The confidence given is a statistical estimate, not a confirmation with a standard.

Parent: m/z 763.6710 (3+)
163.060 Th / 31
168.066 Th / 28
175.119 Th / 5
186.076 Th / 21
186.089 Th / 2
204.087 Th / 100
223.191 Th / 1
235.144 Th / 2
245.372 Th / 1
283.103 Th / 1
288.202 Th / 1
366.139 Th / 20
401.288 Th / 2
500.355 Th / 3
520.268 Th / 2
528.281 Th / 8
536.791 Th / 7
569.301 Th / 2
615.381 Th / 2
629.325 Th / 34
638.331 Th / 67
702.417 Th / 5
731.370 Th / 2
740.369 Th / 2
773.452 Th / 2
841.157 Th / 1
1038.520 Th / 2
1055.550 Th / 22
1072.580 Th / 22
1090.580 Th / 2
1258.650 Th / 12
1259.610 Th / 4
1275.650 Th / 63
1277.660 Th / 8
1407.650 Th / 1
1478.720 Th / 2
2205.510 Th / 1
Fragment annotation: 175.119 [y1 +R], 288.202 [y2 +L], 401.288 [y3 +I], 500.355 [y4 +V], 615.381 [y5 +D], 702.417 [y6 +S], 773.452 [y7 +A], 186.089 [b2 +QG], 283.103 [b3-NH3], 168.066 [HexNAc-2H2O oxonium], 186.076 [HexNAc-H2O oxonium], 204.087 [HexNAc oxonium], 366.139 [HexHexNAc oxonium], 536.791 [Y0++], 638.331 [Y1++], 1072.580 [Y0], 1275.650 [Y1], 1478.720 [Y2]
Proposed peptides:
* QGN(+1216.42)ASDVILR, probability 0.90
PTMs: an N-glycan of composition HexNAc2Hex5 on N3 | Elemental formula: C90H153N17O51 | Bond coverage: 8 of 9 | Protein match: BTB/POZ domain-containing protein 17 (Btbd17, Q9DB72) | Measured neutral mass: 2287.991 Da

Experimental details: Origin (species): Mus musculus. Peptides were produced with trypsin as the protease. Instrument | Q Exactive.